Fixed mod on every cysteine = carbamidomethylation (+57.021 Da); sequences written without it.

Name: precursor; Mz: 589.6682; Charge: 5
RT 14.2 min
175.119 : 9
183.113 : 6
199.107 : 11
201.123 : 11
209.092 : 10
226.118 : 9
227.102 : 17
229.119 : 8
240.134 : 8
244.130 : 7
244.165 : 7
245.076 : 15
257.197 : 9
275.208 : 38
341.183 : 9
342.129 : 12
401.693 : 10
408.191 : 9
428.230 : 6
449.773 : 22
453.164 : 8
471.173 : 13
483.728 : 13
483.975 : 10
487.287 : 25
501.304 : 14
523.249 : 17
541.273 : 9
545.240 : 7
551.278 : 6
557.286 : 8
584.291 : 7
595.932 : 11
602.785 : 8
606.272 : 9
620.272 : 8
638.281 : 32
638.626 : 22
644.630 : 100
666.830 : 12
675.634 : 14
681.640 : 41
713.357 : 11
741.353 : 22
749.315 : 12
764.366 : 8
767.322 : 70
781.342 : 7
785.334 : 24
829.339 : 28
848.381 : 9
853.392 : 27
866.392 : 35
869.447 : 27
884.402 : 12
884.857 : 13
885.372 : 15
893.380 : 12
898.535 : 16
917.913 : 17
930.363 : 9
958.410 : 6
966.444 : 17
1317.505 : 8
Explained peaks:
  275.208 y2
  487.287 y4
  602.785 y10^2+
  666.830 y11^2+
  853.392 y14^2+
  917.913 y15^2+
  966.444 y16^2+
  644.630 y16^3+
  785.334 b7
  884.402 b8
  620.272 b11^2+
  257.197 y2-H2O
  428.230 y7-H2O^2+
  523.249 b5-H2O
  638.281 b6-H2O
  767.322 b7-H2O
  866.392 b8-H2O
  199.107 int(PE-CO)
  201.123 int(EV-CO)
  209.092 int(PE-H2O)
  227.102 int(PE)
  229.119 int(EV)
  244.130 int(DK)
  245.076 int(ED)
  341.183 int(KPD)
  342.129 int(PED)
  471.173 int(PEDE)
Top candidate: EGKPEDEVEPEDEEKSDEEEKPDKK - probable
Elemental formula: C121H190N30O55; Error: +1.8 ppm; Matched intensity: 55%; Backbone bonds with an ion: 9 of 24; Species: Mus musculus; Stretches of unproven order: E1-E7, D12-E14, S16-K21, P22-D23

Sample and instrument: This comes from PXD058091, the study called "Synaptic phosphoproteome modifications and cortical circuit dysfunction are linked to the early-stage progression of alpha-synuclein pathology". The sample was obtained from Mus musculus. Experimental condition: strain: C57; material: sensorimotor cortex homogenate; treatment: alpha-synuclein preformed fibrils; time: 3 months post-injection; extract: phosphopeptide enrichment (PolyMAC). The proteins underwent trypsin digestion. Mass spectrometer Orbitrap Fusion Lumos, fragmentation HCD.